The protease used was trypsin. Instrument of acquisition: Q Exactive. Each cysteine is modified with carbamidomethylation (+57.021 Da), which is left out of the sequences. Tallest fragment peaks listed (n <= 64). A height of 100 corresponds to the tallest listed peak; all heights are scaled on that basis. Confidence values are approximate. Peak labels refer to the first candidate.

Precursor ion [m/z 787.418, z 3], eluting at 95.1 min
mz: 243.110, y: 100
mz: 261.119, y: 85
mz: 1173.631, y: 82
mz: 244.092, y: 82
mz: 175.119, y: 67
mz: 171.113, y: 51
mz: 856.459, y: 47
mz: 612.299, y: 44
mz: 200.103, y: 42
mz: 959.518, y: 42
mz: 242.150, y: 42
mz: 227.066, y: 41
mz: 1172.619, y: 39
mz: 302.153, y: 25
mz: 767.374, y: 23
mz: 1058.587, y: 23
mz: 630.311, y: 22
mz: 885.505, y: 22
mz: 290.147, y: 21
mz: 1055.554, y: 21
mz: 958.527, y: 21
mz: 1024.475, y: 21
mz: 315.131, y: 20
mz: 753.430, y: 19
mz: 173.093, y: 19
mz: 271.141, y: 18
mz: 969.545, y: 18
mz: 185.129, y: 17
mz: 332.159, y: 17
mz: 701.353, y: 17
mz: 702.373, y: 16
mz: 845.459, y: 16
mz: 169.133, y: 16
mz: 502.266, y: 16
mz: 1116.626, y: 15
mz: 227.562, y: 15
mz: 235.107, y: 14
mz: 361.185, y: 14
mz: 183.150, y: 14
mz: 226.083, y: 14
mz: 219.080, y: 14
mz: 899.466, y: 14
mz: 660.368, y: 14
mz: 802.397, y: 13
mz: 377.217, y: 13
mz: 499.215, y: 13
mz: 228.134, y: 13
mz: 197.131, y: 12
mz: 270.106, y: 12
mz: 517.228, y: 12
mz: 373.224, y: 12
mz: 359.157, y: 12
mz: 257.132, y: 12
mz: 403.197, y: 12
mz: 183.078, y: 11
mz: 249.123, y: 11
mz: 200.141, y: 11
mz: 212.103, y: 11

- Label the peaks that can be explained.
  243.110: y2-H2O
261.119: y2
244.092: y2-NH3
612.299: b7-H2O
242.150: int VAA
767.374: b15^2
630.311: b7
315.131: y3-NH3
173.093: b2
271.141: int AAQ
332.159: y3
701.353: b8
502.266: y5
802.397: b9
499.215: b6-H2O
517.228: b6
359.157: b4
403.197: y4
212.103: b3-H2O

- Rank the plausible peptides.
  - ATGESALATPDYKVEIIVVAAQN 0.99

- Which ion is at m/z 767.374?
  The signal at m/z 767.374 corresponds to b15^2, namely the first 15 residues (ATGESALATPDYKVE), charge 2+.

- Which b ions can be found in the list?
  b2, b4, b6, b7, b8, b9 and b15.

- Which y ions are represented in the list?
  y2, y3, y4 and y5.

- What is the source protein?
  Endoribonuclease L-PSP (Pden_3910, A1B8Y2), residues 94 to 116.